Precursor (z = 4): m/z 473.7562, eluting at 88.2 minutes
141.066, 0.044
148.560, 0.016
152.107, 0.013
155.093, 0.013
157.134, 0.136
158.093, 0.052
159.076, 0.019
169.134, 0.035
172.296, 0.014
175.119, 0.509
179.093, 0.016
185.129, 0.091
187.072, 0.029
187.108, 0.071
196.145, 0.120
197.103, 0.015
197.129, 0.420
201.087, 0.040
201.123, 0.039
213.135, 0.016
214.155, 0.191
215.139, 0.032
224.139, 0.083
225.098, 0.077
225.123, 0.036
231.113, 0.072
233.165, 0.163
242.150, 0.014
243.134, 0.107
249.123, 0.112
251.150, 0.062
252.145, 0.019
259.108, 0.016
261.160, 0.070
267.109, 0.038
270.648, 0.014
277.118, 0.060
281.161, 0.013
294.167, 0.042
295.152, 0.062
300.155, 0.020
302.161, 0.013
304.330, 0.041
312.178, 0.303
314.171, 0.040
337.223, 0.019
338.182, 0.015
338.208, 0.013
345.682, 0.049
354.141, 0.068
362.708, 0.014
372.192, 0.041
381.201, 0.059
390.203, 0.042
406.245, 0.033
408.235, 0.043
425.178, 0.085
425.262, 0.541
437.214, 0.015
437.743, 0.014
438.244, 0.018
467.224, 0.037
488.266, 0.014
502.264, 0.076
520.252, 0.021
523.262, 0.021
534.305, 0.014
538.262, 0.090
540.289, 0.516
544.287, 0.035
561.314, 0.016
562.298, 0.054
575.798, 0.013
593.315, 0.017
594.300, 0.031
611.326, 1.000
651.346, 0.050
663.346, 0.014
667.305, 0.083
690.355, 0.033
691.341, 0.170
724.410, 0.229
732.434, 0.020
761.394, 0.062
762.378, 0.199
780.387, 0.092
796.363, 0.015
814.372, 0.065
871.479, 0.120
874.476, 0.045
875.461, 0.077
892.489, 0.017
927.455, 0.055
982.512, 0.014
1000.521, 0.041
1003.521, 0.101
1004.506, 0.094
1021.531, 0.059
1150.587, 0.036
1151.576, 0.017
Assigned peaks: 611.326 y(5) | 425.262 y(3) | 540.289 y(4) | 175.119 y(1) | 312.178 y(2) | 724.410 y(6) | 762.378 b(7)-17 | 214.155 a(2) | 691.341 b(6)-17 | 233.165 internal FL-28 | 157.134 internal AL-28 | 871.479 y(7) | 249.123 internal EF-28 | 243.134 internal LE | 1003.521 b(9)-18 | 1004.506 b(9)-17 | 185.129 internal AL | 425.178 internal SHEA | 224.139 b(2)-18 | 225.098 internal SH | 875.461 b(8)-17 | 502.264 b(9)-18^2+ | 261.160 internal FL | 354.141 internal SHE | 251.150 internal LH | 295.152 y(2)-17 | 761.394 b(7)-18 | 277.118 internal EF | 381.201 b(7)-18^2+ | 1021.531 b(9) | 562.298 b(5)-17 | 158.093 y(1)-17 | 345.682 b(6)-18^2+ | 874.476 b(8)-18 | 408.235 y(3)-17 | 294.167 y(2)-18 | 390.203 b(7)^2+ | 1000.521 y(8) | 314.171 internal EAL | 201.087 internal EA | 201.123 internal LS | 267.109 internal HE | 467.224 internal LSHE | 1150.587 b(10)-18 | 225.123 b(2)-17 | 690.355 b(6)-18 | 215.139 internal LE-28 | 594.300 y(5)-17 | 187.072 internal AD | 523.262 y(4)-17 | 300.155 internal LAD | 337.223 b(3)-18 | 159.076 internal AD-28 | 1151.576 b(10)-17 | 593.315 y(5)-18 | 892.489 b(8) | 561.314 b(5)-18 | 259.108 internal EF-18 | 213.135 y(3)^2+ | 437.214 internal ADLH | 338.182 internal LSH | 197.103 internal SH-28 | 982.512 y(8)-18 | 242.150 b(2) | 437.743 b(8)-18^2+ | 270.648 y(4)^2+ | 362.708 y(6)^2+ | 281.161 b(5)-18^2+ | 575.798 b(10)-18^2+ | 338.208 b(3)-17
Possible peptides:
1) QILSHEALEFLADLHR | 99%
Chemical formula: C85H134N24O25
Calculated monoisotopic mass: 1890.9952 Da
Precursor mass error: +0.3 ppm
Bond coverage: 10 of 15
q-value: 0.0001

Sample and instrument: Proteins were cut into peptides with trypsin. The peptides were measured on Q Exactive.